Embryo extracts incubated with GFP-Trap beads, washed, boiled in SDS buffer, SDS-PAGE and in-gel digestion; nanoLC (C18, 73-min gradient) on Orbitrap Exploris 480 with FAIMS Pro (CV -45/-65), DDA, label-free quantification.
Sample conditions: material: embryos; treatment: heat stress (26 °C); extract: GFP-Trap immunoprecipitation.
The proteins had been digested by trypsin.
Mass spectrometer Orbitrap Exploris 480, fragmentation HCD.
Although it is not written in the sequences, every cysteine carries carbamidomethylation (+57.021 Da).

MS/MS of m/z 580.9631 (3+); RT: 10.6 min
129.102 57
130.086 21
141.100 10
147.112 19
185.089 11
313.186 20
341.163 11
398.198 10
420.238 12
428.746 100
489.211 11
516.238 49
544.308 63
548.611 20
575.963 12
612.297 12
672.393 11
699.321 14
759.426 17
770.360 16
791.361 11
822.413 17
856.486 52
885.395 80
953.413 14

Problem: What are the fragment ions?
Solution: 147.11 [y1], 544.31 [y5], 672.39 [y6], 759.43 [y7], 856.49 [y8], 428.75 [y8++], 822.41 [y17++], 548.61 [y17+++], 612.30 [b7], 699.32 [b8], 770.36 [b9], 885.40 [b10], 129.10 [y1-H2O], 130.09 [y1-NH3], 420.24 [y8-NH3++], 185.09 [internal PS], 313.19 [internal PSK], 398.20 [internal PTAQ]

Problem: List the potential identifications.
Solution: PPASTASSADPSKPTAQK (prob. 99%)